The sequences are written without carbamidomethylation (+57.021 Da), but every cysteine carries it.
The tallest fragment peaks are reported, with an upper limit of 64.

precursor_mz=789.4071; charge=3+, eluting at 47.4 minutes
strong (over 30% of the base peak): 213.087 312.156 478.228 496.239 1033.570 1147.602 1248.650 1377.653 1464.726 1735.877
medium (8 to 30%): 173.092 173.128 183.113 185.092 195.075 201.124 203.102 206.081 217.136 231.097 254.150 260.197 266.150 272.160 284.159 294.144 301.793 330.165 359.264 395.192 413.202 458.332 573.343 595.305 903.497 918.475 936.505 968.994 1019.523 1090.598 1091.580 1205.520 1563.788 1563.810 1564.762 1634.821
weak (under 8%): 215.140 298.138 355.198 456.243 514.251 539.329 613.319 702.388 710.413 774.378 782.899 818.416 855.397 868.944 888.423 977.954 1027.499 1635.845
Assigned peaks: y2 +LK at 260.197 | y3 +V at 359.264 | y4 +V at 458.332 | y6 +HD at 710.413 | y8 +PE at 936.505 | y9 +P at 1033.570 | y10 +G at 1090.598 | y11 +G at 1147.602 | y12 +T at 1248.650 | y14 +SE at 1464.726 | y15 +V at 1563.810 | y16 +A at 1634.821 | y17 +T at 1735.877 | b2 +ET at 231.097 | b3 +V at 330.165 | b2-H2O at 213.087 | b3-H2O at 312.156 | b4-H2O at 413.202 | b5-H2O at 514.251 | b6-H2O at 613.319 | b18-H2O^2 at 888.423 | a2 at 203.102 | TA internal at 173.092 | TV-CO internal at 173.128 | TV-H2O internal at 183.113 | TV internal at 201.124 | VTA-H2O internal at 254.150 | VTA internal at 272.160
Call: ETVTTVTAVSETGGPPEHDVVLK (very high, 99%)
Molecular formula: C102H168N26O38; Backbone bonds with an ion: 15 of 22; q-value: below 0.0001; Protein match: AMP-activated protein kinase glycogen-binding domain-containing protein (SMACR_07073, A0A8S8ZLW7); Protein positions: 154-176; Protein's organism: Sordaria macrospora; Precursor neutral mass: 2365.199 Da; Residues whose order the peaks leave open: E1-T2, T4-V6, S10-E11, P16-E17, H18-D19, L22-K23

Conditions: Sample origin: Sordaria macrospora. Experimental condition: strain: R19027 (wild type); genotype: wild type; genome: PRJNA391581; material: mycelium; time: 7 days; medium: BMM liquid medium; method: trypsin digestion, pH 8. The protein sample was treated with trypsin for digestion.